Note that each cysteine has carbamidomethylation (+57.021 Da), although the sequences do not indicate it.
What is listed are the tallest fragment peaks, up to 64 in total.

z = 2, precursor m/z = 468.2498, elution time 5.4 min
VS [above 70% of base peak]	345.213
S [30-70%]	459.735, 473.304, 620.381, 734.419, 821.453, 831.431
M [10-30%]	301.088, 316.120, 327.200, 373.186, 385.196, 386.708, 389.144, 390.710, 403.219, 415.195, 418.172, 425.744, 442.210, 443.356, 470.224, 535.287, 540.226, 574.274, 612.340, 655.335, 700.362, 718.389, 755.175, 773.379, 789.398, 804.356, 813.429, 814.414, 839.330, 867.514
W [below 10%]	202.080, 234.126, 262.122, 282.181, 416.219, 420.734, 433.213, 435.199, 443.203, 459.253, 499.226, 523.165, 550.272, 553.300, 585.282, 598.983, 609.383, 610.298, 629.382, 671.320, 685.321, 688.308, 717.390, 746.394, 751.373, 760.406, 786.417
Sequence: NSNFKPTK (99%)
Modifications: none
Chemical formula: C41H66N12O13
Theoretical neutral mass: 934.4872 Da
Precursor error: -2.3 ppm
Share of listed intensity explained: 39%
Protein: Outer membrane receptor for ferrienterochelin and colicins (SAMN05444388_103236, A0A1M5KW87)
Position in protein: 689-696
Species: Flavobacterium johnsoniae
Neutral mass: 934.485 Da
Order not fixed by the main ion series: P6-T7
Identified fragments: b2 at 202.08, b3 at 316.12, y3-H2O at 327.20, y3 at 345.21, parent-H2O(2+) at 459.25, parent-NH3(2+) at 459.74, y4 at 473.30, y5 at 620.38, b6-NH3 at 671.32, y6-NH3 at 717.39, y6 at 734.42, b7 at 789.40, y7 at 821.45

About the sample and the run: This one is from Flavobacterium johnsoniae. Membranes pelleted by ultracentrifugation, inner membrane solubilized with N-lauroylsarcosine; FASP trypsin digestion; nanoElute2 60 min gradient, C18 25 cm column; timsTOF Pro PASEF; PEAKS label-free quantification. Digested with trypsin. The experiment used timsTOF Pro as its mass spectrometer.